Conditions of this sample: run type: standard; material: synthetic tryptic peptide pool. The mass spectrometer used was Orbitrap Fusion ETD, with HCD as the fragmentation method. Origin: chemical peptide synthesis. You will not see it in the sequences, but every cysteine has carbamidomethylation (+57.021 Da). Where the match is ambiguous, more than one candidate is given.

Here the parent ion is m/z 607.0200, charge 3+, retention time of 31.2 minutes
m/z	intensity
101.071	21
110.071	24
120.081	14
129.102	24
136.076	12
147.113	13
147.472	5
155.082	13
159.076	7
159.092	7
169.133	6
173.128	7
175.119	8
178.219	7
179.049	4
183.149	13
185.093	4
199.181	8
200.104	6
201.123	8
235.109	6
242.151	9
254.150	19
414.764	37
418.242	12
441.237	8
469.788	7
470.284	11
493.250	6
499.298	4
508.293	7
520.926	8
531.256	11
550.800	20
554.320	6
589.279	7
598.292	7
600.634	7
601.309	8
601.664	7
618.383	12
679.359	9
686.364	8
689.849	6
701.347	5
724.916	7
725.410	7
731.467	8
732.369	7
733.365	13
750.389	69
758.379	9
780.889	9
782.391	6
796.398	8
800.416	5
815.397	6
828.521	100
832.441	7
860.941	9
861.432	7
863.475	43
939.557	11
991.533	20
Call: ASLVHGGGALQPIETLKK (0.99)
Modified residues: none | Chemical formula: C81H139N23O24 | Precursor error: +1.0 ppm | Cleavages seen: 10 of 17 | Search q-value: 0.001 | Specificity: one end was not made by the enzyme
Assigned peaks:
101.071  immonium Q
110.071  immonium H
129.102  y1-H2O
147.113  y1
159.076  b2
173.128  int(SL-CO)
201.123  int(SL)
242.151  int(LQ)
254.150  b3-H2O
414.764  y7 2+
441.237  int(PIET)
469.788  y8-H2O 2+
470.284  y8-NH3 2+
508.293  b5
554.320  int(PIETL)
618.383  y5
679.359  b8
724.916  y14 2+
725.410  y14 2+ isotope
731.467  y6
750.389  b9
828.521  y7
863.475  b10
939.557  y8-NH3
991.533  b11